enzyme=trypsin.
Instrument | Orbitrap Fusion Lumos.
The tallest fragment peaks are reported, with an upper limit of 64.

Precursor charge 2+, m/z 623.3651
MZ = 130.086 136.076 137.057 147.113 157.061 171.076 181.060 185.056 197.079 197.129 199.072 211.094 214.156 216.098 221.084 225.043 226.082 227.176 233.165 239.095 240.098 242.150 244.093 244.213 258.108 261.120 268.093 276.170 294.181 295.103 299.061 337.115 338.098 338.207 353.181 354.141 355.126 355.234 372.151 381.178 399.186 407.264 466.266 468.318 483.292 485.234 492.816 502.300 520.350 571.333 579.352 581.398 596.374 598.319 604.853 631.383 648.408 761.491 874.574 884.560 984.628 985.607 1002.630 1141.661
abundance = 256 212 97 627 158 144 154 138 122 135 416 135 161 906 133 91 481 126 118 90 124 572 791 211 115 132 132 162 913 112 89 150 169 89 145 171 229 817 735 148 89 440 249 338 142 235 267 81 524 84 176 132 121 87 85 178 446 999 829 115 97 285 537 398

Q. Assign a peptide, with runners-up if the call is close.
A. NEQLLQLIFK
Assignment confidence: 99%
Not ruled out: none in contention

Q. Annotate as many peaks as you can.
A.
  130.09 y_1-NH3
  147.11 y_1
  214.16 int. QL-CO
  216.10 a_2
  226.08 b_2-H2O
  227.18 int. LL
  240.10 int. EQ-H2O
  242.15 int. QL
  244.09 b_2
  258.11 int. EQ
  276.17 y_2-H2O
  294.18 y_2
  354.14 b_3-H2O
  355.13 b_3-NH3
  355.23 int. QLL
  372.15 b_3
  407.26 y_3
  468.32 int. LLQL
  483.29 int. QLLQ
  485.23 b_4
  502.30 int. QLIF
  520.35 y_4
  598.32 b_5
  631.38 y_5-NH3
  648.41 y_5
  761.49 y_6
  874.57 y_7
  985.61 y_8-NH3
  1002.63 y_8

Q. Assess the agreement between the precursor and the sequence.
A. Computed m/z 623.3637, giving +2.2 ppm error.